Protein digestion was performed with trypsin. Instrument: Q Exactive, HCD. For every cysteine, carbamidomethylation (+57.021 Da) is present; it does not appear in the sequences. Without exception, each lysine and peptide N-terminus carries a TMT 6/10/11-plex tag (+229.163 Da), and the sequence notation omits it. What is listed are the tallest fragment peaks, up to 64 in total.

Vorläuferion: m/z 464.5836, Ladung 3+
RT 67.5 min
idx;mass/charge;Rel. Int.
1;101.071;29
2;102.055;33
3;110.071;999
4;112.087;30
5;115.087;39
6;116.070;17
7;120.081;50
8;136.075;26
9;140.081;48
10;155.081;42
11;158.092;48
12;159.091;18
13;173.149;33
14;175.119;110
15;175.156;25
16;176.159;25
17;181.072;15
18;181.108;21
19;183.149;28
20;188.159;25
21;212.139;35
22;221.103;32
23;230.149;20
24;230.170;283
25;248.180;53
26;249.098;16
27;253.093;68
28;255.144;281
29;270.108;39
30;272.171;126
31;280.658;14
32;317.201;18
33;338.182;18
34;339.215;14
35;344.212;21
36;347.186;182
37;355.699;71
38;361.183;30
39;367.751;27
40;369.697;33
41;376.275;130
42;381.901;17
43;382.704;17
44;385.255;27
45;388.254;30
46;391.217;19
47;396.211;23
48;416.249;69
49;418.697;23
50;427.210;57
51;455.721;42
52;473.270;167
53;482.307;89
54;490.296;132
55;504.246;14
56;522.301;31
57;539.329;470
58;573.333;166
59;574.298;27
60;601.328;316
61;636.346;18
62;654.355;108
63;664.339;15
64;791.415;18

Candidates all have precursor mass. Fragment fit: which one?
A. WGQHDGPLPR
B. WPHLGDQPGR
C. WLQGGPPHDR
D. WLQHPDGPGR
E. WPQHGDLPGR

Selected: A, WGQHDGPLPR.

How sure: very strong, 99%
Ions assigned:
- 101.071: imm Q
- 110.071: imm H
- 112.087: imm R-NH3
- 155.081: internal GP
- 158.092: y1-NH3
- 159.091: imm W
- 175.119: y1
- 230.170: whole tag
- 253.093: internal HD
- 255.144: y2-NH3
- 270.108: internal DGP
- 272.171: y2
- 361.183: b4-NH3(2+)
- 369.697: b4(2+)
- 385.255: y3
- 388.254: a1
- 396.211: y7(2+)
- 416.249: b1
- 418.697: b5-NH3(2+)
- 427.210: b5(2+)
- 455.721: b6(2+)
- 473.270: b2
- 482.307: y4
- 504.246: b7(2+)
- 522.301: y5-NH3
- 539.329: y5
- 573.333: a3
- 601.328: b3
- 636.346: y6-H2O
- 654.355: y6
- 791.415: y7